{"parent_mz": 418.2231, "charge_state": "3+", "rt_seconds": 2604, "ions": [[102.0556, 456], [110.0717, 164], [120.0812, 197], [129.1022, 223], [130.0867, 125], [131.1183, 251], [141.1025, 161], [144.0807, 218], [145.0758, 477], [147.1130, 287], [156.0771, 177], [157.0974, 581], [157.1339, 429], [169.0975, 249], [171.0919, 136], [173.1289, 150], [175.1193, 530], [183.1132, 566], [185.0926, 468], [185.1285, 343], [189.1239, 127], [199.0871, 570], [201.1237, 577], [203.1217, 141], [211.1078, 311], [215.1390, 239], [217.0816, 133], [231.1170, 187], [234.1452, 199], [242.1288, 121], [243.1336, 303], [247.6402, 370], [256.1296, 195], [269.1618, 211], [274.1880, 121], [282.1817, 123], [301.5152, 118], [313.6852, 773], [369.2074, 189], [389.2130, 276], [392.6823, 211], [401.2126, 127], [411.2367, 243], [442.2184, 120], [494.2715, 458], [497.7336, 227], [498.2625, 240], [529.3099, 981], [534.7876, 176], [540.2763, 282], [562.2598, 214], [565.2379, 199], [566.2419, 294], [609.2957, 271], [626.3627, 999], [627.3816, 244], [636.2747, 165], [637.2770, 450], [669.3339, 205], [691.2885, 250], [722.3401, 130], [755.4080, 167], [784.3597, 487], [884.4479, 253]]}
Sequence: SPALEEPPERK, 99%
PTMs: none
Calculated monoisotopic mass: 1251.6459 Da
Intensity explained: 32%
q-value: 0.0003
Organism: Gallus gallus
Order not fixed by the main ion series: P8-R10
Fragment ions:
102.0556 imm. E
129.1022 y1-H2O
130.0867 y1-NH3
147.1130 y1
157.0974 a2
185.0926 b2
256.1296 b3
282.1817 internal PAL
313.6852 y5 2+
389.2130 y10 3+
529.3099 y4
534.7876 y9 2+
626.3627 y5
755.4080 y6
884.4479 y7

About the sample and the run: Sample conditions: organism: Gallus gallus; fraction: high-pH fraction 7. The peptides come from proteins digested with trypsin. The instrument was Q Exactive, and the fragmentation method was HCD.